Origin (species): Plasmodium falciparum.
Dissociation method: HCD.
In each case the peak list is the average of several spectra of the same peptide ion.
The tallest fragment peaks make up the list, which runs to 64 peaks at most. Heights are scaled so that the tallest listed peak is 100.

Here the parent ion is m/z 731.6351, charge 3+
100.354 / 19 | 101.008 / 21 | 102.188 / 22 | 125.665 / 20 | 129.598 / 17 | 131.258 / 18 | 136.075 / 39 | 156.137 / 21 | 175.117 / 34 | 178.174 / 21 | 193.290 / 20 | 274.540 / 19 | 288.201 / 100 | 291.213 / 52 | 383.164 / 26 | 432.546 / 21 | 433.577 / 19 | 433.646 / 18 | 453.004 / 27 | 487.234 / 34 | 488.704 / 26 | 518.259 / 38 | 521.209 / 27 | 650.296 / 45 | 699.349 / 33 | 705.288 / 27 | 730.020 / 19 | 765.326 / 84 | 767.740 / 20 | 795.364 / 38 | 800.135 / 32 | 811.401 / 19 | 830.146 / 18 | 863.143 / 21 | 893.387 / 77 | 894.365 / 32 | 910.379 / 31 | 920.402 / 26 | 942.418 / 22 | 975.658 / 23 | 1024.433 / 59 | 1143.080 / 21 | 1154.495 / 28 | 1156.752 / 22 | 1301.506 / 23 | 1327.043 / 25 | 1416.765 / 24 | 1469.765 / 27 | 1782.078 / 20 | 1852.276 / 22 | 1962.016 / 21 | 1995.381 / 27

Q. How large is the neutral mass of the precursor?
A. Mass (neutral) 2191.883 Da, computed as (m/z − 1.00728) × 3.

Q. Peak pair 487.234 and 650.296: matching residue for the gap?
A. Subtraction gives 163.062, which matches the residue mass of tyrosine (Y) (163.063).

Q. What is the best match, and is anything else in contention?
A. [iTRAQ4plex]-NNNYDQM[Oxidation]ENDNYDDIR
Estimated probability: 99%

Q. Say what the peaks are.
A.
136.075: immonium Y
175.117: y1
288.201: y2
487.234: b3
518.259: y4
650.296: b4
765.326: b5
795.364: y6
893.387: b6
910.379: y7
1024.433: y8

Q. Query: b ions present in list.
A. b3, b4, b5 and b6.